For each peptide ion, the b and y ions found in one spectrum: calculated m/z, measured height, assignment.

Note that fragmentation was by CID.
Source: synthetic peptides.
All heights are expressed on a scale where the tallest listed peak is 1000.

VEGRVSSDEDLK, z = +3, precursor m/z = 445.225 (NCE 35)
147.113 [11] (y1)
221.624 [2] (b4++)
229.118 [115] (b2)
260.197 [216] (y2)
271.158 [3] (b5++)
286.140 [1] (b3)
310.150 [1] (y5++)
314.674 [13] (b6++)
353.666 [5] (y6++)
358.190 [2] (b7++)
375.224 [5] (y3)
397.182 [3] (y7++)
415.704 [23] (b8++)
442.241 [1] (b4)
480.225 [9] (b9++)
504.266 [15] (y4)
524.767 [2] (y9++)
537.739 [382] (b10++)
541.309 [12] (b5)
553.278 [1000] (y10++)
594.281 [3] (b11++)
617.799 [323] (y11++)
628.341 [12] (b6)
706.325 [17] (y6)
715.373 [5] (b7)
793.357 [4] (y7)
830.400 [5] (b8)
892.426 [1] (y8)
959.443 [4] (b9)
1074.470 [2] (b10)

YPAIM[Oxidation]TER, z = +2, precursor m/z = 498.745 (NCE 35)
175.119 [18] (y1)
261.123 [91] (b2)
276.626 [4] (y4++)
304.162 [10] (y2)
332.160 [64] (b3)
333.168 [18] (y5++)
368.687 [25] (y6++)
405.209 [39] (y3)
417.213 [1000] (y7++)
445.245 [48] (b4)
552.245 [182] (y4)
592.280 [16] (b5)
665.329 [128] (y5)
693.328 [3] (b6)
736.366 [381] (y6)
822.370 [18] (b7)
833.419 [80] (y7)

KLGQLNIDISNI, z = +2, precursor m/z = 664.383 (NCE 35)
242.186 [27] (b2)
246.145 [86] (y2)
299.208 [22] (b3)
333.177 [276] (y3)
384.242 [5] (b7++)
427.266 [53] (b4)
441.756 [13] (b8++)
446.261 [91] (y4)
498.298 [72] (b9++)
540.350 [171] (b5)
541.814 [74] (b10++)
561.288 [207] (y5)
654.393 [117] (b6)
674.372 [36] (y6)
767.477 [456] (b7)
788.415 [97] (y7)
882.504 [202] (b8)
901.499 [62] (y8)
995.588 [1000] (b9)
1029.557 [13] (y9)
1082.620 [368] (b10)
1086.579 [54] (y10)
1196.663 [32] (b11)
1199.663 [9] (y11)

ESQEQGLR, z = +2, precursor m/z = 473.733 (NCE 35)
175.119 [474] (y1)
217.082 [87] (b2)
237.145 [4] (y4++)
288.203 [107] (y2)
301.666 [25] (y5++)
345.140 [1000] (b3)
345.224 [1000] (y3)
365.696 [280] (y6++)
409.212 [82] (y7++)
474.183 [9] (b4)
602.242 [376] (b5)
602.326 [376] (y5)
659.263 [82] (b6)
730.384 [54] (y6)
772.347 [116] (b7)
817.416 [23] (y7)